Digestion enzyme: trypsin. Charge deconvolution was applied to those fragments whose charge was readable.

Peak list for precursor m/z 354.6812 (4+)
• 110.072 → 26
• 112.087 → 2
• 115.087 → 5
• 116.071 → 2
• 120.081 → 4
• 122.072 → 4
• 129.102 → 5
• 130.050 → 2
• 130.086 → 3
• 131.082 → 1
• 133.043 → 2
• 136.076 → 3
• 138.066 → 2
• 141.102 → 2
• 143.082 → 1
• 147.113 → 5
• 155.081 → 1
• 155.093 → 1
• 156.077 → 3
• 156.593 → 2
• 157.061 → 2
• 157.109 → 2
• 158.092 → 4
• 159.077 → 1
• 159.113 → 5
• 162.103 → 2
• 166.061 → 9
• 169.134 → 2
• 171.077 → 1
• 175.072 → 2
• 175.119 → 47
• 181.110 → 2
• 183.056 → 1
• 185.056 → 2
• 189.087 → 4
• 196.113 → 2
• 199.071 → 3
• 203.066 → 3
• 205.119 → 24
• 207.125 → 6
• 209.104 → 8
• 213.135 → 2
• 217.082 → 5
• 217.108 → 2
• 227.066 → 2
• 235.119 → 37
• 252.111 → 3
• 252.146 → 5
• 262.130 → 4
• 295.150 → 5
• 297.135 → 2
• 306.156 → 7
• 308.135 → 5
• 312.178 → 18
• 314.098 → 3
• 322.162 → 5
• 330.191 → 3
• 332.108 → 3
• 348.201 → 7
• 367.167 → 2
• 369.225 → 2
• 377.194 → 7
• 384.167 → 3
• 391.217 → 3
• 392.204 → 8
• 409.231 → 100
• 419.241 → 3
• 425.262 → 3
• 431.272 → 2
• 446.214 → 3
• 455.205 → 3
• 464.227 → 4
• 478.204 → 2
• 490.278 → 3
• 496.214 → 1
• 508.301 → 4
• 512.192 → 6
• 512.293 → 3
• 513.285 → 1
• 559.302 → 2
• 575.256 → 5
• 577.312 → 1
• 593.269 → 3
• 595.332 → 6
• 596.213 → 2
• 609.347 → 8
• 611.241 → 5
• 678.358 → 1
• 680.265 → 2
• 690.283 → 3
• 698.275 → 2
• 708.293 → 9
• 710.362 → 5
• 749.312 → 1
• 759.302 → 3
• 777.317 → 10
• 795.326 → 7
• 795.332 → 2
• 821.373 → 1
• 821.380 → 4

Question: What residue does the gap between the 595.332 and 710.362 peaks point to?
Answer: Gap of 115.030 observed, consistent with residue mass 115.027 for aspartate (D).

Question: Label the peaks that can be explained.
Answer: y1 175.119, y2 312.178, y2²⁺ 156.593, y3 409.231, y3²⁺ 205.119, y4 508.301, y5 595.332, y6 710.362, b3 348.201, b4 419.241, b5 490.278, b6 577.312, b8 821.380, y1-H2O 157.109, y1-NH3 158.092, y2-NH3 295.150, y3-NH3 392.204, y8-NH3²⁺ 455.205, b3-H2O 330.191, b6-H2O 559.302, internal AA-CO 115.087, internal AS-CO 131.082, internal AA 143.082, internal AS 159.077, internal DS-CO 175.072, internal HA-CO 181.110, internal DS-H2O 185.056, internal SE-CO 189.087, internal SE-H2O 199.071, internal DS 203.066, internal PH-CO 207.125, internal HA 209.104, internal SE 217.082, internal PH 235.119, internal PHA 306.156, internal SED-H2O 314.098, internal SED 332.108, internal PHAA 377.194, internal PHAAS 464.227, internal PHAASE 593.269, immonium H 110.072, immonium R-NH3 112.087

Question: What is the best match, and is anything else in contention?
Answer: LPHAASEDSVPHR, 0.99